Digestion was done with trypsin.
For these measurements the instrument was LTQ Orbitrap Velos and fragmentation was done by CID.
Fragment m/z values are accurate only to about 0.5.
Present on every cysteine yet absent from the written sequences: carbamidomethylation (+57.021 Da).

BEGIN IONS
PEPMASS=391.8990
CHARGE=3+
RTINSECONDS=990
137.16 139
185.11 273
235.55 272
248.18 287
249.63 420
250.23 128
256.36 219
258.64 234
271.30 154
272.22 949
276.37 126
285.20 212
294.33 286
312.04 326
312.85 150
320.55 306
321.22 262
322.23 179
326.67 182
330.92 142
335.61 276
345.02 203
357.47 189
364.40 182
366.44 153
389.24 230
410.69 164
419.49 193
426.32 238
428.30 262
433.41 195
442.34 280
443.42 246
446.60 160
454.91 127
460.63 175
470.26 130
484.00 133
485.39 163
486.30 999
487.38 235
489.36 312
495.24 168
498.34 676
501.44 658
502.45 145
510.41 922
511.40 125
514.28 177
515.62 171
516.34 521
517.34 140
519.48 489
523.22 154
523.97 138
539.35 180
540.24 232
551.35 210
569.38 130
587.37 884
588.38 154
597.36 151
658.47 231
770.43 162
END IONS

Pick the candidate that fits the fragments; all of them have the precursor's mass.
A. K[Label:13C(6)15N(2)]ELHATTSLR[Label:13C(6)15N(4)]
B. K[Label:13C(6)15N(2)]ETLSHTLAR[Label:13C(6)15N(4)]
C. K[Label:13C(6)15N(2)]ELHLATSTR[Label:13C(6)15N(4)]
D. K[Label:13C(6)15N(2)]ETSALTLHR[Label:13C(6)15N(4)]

A, that is, K[Label:13C(6)15N(2)]ELHATTSLR[Label:13C(6)15N(4)].

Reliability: 0.95
Fragment assignments: 486.30 [y4] | 587.37 [y5 or b5] | 498.34 [b4-18] | 516.34 [b4] | 519.48 [y9^2+] | 248.18 [b2-18] | 294.33 [y5^2+ or b5^2+] | 185.11 [y1] | 487.38 [y4 13C] | 258.64 [b4^2+] | 658.47 [y6] | 345.02 [b6^2+] | 495.24 [b9^2+] | 517.34 [b4 13C] | 569.38 [b5-18 or y5-18] | 454.91 [y8^2+]